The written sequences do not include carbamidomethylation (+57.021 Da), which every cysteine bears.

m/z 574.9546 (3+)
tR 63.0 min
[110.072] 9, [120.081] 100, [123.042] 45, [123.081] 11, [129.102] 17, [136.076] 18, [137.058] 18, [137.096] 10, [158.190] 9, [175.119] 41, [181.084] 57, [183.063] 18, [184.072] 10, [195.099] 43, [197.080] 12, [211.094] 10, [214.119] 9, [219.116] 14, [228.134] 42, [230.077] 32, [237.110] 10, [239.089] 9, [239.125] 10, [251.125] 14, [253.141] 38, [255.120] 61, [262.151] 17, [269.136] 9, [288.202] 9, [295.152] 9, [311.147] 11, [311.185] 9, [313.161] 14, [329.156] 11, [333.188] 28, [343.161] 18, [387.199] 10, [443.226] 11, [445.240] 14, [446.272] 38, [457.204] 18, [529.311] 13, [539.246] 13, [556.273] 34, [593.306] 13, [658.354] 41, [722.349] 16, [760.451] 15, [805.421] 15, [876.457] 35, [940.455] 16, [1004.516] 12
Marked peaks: 175.12 y1+ +R; 262.15 y2+ +S; 333.19 y3+ +A; 446.27 y4+ +L; 593.31 y5+ +M[Oxidation]; 722.35 y6+ +E; 940.46 y8+ +AF; 230.08 b2+ +ND; 343.16 b3+ +I; 457.20 b4+ +N; 556.27 b5+ +V; 529.31 y5-CH4SO+; 658.35 y6-CH4SO+; 805.42 y7-CH4SO+; 876.46 y8-CH4SO+; 1004.52 y9-CH4SO+; 539.25 b5-NH3+; 120.08 imm. F
Peptide matches: {"NDINVVQAFEM[Oxidation]LASR": "99%"}
PTMs: oxidation on M11
Formula: C73H119N21O25S
Calculated mass: 1721.8407 Da
Intensity explained: 45%
Bond coverage: 11 of 14
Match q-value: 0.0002
Precursor neutral mass: 1721.842 Da

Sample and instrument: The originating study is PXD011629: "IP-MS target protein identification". Enzyme: trypsin. The experiment used HCD for fragmentation.